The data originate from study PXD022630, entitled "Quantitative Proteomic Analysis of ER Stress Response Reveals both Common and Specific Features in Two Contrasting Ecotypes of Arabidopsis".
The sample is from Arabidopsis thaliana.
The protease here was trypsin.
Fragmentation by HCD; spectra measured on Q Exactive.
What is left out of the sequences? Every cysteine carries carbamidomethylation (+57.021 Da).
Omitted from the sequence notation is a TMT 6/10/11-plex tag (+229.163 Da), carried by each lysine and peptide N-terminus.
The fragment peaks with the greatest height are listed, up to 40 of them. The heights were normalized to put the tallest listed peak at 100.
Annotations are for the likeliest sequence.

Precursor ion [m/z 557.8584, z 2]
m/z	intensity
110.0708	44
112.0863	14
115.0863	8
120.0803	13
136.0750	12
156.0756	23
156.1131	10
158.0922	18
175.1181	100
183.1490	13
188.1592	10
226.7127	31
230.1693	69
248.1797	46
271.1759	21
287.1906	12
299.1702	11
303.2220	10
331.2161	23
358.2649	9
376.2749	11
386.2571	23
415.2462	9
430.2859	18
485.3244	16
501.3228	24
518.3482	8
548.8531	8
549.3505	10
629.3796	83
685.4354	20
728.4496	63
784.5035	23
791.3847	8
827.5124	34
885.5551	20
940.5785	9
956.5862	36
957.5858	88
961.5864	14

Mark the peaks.
175.1181 [y1]; 685.4354 [y6]; 784.5035 [y7]; 331.2161 [b1]; 430.2859 [b2]; 501.3228 [b3]; 629.3796 [b4]; 728.4496 [b5]; 827.5124 [b6]; 158.0922 [y1-NH3]; 271.1759 [y2-NH3]; 303.2220 [a1]; 548.8531 [prec-H2O^2+]; 549.3505 [prec-NH3^2+]; 299.1702 [VAQ internal]; 112.0863 [immonium R-NH3]; 230.1693 [whole tag]

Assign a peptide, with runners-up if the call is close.
TVAQVVLR (0.99)

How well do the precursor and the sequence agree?
Error in ppm: -4.5 (calculated m/z 557.8609).